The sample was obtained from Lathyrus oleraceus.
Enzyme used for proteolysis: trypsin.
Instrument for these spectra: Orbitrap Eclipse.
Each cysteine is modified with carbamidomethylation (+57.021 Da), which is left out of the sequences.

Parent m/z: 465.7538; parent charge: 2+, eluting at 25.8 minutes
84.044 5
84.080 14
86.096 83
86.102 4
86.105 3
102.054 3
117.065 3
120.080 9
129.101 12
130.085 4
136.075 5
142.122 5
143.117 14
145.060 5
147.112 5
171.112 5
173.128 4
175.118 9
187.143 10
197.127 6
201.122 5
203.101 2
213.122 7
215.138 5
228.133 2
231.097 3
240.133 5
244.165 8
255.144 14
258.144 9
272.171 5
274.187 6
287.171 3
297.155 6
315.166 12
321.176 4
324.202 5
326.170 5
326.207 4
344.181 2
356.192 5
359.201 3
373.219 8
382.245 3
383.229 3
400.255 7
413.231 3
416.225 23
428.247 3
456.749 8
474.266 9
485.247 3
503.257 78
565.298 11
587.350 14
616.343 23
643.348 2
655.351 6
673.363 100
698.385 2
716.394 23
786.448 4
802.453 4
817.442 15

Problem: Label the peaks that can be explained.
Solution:
ion	m/z
imm(L/I)	86.096
a2	117.065
internal GL-28	143.117
b2	145.060
internal GL	171.112
internal LS-28	173.128
y1	175.118
internal LS	201.122
internal GLG	228.133
b3-18	240.133
y2-17	255.144
b3	258.144
y2	272.171
a4	287.171
b4-18	297.155
b4	315.166
y3	359.201
a5	400.255
y9-18^2+	413.231
y4	416.225
b5	428.247
prec-18^2+	456.749
y5-18	485.247
y5	503.257
y6	616.343
y7-18	655.351
y7	673.363
y8	786.448

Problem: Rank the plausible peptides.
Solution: SGLGLSGSPR, confident, 99%
Probable co-eluting peptide: ITELTPTR, 2+, precursor 465.77. Ions: b2 215.138, b3 344.181, y3 373.219, y4 474.266, y5 587.350, y6 716.394, y7 817.442